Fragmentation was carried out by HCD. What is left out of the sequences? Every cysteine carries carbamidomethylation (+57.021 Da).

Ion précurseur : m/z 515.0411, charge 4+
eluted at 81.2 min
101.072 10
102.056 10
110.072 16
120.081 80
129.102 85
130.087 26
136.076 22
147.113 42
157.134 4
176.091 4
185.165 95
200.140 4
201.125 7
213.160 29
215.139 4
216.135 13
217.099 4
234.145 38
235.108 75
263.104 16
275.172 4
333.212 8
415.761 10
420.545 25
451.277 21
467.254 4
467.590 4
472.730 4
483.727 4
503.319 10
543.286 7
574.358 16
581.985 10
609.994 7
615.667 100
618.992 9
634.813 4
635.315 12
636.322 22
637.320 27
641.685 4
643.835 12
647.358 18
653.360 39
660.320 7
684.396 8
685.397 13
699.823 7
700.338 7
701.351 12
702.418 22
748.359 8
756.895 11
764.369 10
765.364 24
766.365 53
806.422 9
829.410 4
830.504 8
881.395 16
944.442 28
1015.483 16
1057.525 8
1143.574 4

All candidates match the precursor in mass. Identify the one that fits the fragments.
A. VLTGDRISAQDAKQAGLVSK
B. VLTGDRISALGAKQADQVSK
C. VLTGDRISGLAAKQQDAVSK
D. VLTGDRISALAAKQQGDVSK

A, VLTGDRISAQDAKQAGLVSK.

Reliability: confident, 99%
Peak annotations:
147.113,y1+ +K
234.145,y2+ +S
333.212,y3+ +V
503.319,y5+ +GL
574.358,y6+ +A
702.418,y7+ +Q
830.504,y8+ +K
415.761,y8++
451.277,y9++ +A
581.985,y17+++
615.667,y18+++ +T
653.360,y19+++ +L
213.160,b2+ +VL
806.422,b16++
129.102,y1-H2O+
130.087,y1-NH3+
216.135,y2-H2O+
215.139,y4-NH3++
684.396,y7-H2O+
685.397,y7-NH3+
185.165,a2+
200.140,internal AK
201.125,internal IS
101.072,immonium Q